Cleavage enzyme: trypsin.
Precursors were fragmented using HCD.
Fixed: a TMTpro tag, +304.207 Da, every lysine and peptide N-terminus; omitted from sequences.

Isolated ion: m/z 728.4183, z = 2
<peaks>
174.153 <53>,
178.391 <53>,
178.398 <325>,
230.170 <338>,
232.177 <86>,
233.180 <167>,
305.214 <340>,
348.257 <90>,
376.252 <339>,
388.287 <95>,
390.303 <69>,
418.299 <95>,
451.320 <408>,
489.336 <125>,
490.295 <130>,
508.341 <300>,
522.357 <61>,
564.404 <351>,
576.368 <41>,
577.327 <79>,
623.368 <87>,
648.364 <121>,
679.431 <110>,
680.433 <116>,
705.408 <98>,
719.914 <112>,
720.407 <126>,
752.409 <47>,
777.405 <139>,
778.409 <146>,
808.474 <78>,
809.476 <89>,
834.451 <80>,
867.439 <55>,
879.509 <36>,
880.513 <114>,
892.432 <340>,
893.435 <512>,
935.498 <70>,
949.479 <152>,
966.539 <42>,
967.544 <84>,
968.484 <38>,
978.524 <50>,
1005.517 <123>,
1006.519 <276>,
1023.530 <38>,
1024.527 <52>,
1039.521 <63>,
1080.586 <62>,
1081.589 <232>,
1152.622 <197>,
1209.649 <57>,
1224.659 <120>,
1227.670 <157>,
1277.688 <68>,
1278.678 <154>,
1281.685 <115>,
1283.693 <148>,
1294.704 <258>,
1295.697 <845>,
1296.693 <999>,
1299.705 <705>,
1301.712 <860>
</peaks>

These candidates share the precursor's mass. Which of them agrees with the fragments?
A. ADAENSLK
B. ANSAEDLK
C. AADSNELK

It's B: ANSAEDLK.

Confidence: very strong
Fragment assignments:
ion	m/z
cleaved tag	305.214
a1	348.257
b1	376.252
y1	451.320
b2	490.295
y2	564.404
b3	577.327
b4	648.364
y3	679.431
b5	777.405
y4	808.474
y5	879.509
b6	892.432
y6	966.539
b7	1005.517
y7	1080.586